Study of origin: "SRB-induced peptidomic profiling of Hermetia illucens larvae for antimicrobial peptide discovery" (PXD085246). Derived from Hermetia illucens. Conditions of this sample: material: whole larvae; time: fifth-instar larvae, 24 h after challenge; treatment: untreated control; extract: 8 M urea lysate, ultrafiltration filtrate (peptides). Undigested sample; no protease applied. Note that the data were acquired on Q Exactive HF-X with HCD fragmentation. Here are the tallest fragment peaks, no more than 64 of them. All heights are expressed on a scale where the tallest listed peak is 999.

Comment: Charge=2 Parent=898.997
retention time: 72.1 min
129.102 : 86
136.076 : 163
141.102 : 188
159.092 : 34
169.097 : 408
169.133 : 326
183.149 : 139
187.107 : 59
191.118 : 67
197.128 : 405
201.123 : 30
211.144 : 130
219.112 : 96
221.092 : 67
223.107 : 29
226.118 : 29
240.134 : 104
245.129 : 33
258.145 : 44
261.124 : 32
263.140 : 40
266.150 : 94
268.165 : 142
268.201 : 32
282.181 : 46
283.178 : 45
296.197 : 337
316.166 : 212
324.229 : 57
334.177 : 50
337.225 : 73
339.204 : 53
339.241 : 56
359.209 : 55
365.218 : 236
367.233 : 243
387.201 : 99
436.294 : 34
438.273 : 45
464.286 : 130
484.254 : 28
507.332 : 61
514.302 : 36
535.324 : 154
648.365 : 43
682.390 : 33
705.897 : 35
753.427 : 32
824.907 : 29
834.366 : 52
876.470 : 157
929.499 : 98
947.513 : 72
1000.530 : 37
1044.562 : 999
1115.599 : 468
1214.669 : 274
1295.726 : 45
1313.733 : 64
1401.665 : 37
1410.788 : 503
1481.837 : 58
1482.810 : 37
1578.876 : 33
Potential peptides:
* FAPAPVVAPAPFARFAAP | very strong, 99%
Mods: none | Chemical formula: C89H129N21O19 | Calculated mass: 1795.9774 Da | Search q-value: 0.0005 | Protein match: Uncharacterized protein (HERILL_LOCUS13490, A0A7R8Z003)
Annotated peaks: 1044.562 -> y10; 1410.788 -> y14; 1115.599 -> y11; 169.097 -> y2-H2O; 197.128 -> internal PV; 296.197 -> internal PVV; 169.133 -> internal PV-CO; 1214.669 -> y12; 367.233 -> internal APVV; 365.218 -> internal PAPV; 316.166 -> b3; 876.470 -> y8; 535.324 -> internal PAPVVA; 268.165 -> internal APV; 464.286 -> internal PAPVV; 240.134 -> y3-H2O; 387.201 -> b4; 219.112 -> b2; 266.150 -> internal PAP; 947.513 -> y9; 191.118 -> a2; 1313.733 -> y13; 187.107 -> y2; 1481.837 -> y15; 359.209 -> a4; 339.204 -> internal VAPA; 258.145 -> y3; 705.897 -> y14 2+; 245.129 -> internal PF; 682.390 -> b7; 1578.876 -> y16; 753.427 -> b8; 484.254 -> b5